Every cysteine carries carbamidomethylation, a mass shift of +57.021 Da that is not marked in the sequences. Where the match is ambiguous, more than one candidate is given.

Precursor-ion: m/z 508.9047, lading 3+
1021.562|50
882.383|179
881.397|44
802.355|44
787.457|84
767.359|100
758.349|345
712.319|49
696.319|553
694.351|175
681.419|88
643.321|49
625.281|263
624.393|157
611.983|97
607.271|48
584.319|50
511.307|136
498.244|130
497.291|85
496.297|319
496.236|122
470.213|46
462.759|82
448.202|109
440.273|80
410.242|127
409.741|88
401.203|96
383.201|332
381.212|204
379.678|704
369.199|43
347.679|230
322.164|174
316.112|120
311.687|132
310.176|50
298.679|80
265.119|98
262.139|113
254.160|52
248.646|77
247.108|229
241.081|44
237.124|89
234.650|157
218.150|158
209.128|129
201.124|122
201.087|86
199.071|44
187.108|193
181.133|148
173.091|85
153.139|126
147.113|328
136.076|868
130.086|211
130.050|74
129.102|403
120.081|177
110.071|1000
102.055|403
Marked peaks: 147.113 (y1 +K), 218.150 (y2 +A), 381.212 (y3 +Y), 496.236 (y4 +D), 625.281 (y5 +E), 696.319 (y6 +A), 767.359 (y7 +A), 882.383 (y8 +D), 254.160 (b2 +PR), 383.201 (b3 +E), 248.646 (b4 2+ +I), 643.321 (b5 +M[+15.9949]), 322.164 (b5 2+), 758.349 (b6 +D), 379.678 (b6 2+), 129.102 (y1-H2O), 130.086 (y1-NH3), 201.124 (y2-NH3), 607.271 (y5-H2O), 694.351 (b6-CH4SO), 173.091 (internal AE-CO), 201.087 (internal AE), 316.112 (internal AED), 102.055 (imm E), 136.076 (imm Y)
Candidate sequences:
  PREIM[+15.9949]DAAEDYAK	99%
Molecular formula: C64H101N17O24S | Calculated monoisotopic mass: 1523.6926 Da | Source protein: Aspartate--tRNA ligase, cytoplasmic (DARS1, P14868) | Protein positions: 14-26 | Taxon: Homo sapiens

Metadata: The specimen is from Homo sapiens. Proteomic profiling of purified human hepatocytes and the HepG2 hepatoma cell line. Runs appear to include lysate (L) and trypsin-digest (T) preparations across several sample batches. Recorded for this sample: method: Q Exactive, LC-MS/MS. For digestion, trypsin was used. Tandem mass spectra were obtained by HCD.